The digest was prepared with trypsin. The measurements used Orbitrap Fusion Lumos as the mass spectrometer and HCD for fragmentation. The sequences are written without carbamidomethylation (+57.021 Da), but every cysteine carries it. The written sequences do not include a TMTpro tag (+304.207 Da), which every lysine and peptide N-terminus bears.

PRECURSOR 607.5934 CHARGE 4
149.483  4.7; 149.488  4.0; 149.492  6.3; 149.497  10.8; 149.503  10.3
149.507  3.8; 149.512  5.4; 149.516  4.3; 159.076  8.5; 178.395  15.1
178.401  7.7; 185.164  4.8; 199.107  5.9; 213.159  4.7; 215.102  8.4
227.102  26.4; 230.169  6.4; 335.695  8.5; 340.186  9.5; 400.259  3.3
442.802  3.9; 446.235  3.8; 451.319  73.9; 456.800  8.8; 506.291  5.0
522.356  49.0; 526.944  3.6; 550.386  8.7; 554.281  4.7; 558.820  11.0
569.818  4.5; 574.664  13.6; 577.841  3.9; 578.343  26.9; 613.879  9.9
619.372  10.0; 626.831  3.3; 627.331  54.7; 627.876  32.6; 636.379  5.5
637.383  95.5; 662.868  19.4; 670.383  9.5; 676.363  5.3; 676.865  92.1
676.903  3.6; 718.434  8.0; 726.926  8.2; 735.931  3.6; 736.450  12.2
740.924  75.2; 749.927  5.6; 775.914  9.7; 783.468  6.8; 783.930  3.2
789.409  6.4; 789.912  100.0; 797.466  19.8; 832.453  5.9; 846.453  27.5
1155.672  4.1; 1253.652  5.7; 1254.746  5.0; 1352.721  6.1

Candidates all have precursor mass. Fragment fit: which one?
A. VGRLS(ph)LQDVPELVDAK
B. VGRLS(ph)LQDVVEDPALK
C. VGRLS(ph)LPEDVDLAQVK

The answer is A.

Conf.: very high
Peaks accounted for: 185.164 (internal LV-CO), 199.107 (internal PE-CO), 213.159 (internal LV), 215.102 (internal DV), 227.102 (internal PE), 340.186 (internal PEL), 400.259 (b5-H3PO4++), 451.319 (y1), 456.800 (b6-H3PO4++), 522.356 (y2), 554.281 (internal PELVD), 569.818 (b7++), 578.343 (b8-H3PO4++), 619.372 (y3-H2O), 627.331 (b8++), 627.876 (b9-H3PO4++), 637.383 (y3), 676.865 (b9++), 718.434 (y4-H2O), 736.450 (y4), 740.924 (b11-H3PO4++), 789.912 (b11++), 797.466 (b12-H3PO4++), 846.453 (b12++), 1155.672 (b8-H3PO4), 1253.652 (b8), 1254.746 (b9-H3PO4), 1352.721 (b9)